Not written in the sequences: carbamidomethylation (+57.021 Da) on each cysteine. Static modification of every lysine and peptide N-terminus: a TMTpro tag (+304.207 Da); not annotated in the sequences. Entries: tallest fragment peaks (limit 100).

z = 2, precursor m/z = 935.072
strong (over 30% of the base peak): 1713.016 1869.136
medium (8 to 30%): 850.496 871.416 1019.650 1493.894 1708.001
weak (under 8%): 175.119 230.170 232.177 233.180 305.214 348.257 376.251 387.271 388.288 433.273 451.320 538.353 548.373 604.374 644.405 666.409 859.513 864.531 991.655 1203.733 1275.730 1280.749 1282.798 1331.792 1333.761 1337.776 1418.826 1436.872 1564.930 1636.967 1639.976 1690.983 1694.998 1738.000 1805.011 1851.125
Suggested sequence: AGPGKPSGASK
Conf.: high
Theoretical neutral mass: 1868.1301 Da | Intensity explained: 61% | Taxon: Python bivittatus | Precursor neutral mass: 1868.129 Da
Fragment annotation: 305.214 cleaved tag; 348.257 a1; 376.251 b1; 433.273 b2; 451.320 y1; 538.353 y2; 644.405 internal-GPGK; 666.409 y4; 850.496 y6; 991.655 a5; 1019.650 b5; 1203.733 b7; 1282.798 y7; 1331.792 b9; 1418.826 b10; 1436.872 y9; 1493.894 y10; 1869.136 precursor

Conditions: The sample under study is from Python bivittatus. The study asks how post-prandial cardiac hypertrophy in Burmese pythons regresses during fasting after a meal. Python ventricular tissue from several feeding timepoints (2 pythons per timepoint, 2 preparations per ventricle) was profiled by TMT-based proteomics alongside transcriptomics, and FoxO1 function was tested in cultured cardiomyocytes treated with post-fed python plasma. Recorded for this sample: material: heart ventricle tissue; mixed: pooled feeding timepoints (TMT multiplex). Proteolytic enzyme: trypsin. Which instrument? Q Exactive HF-X. Peaks come from MaxQuant's processed lists, in which most multiply charged fragments are given as 1+.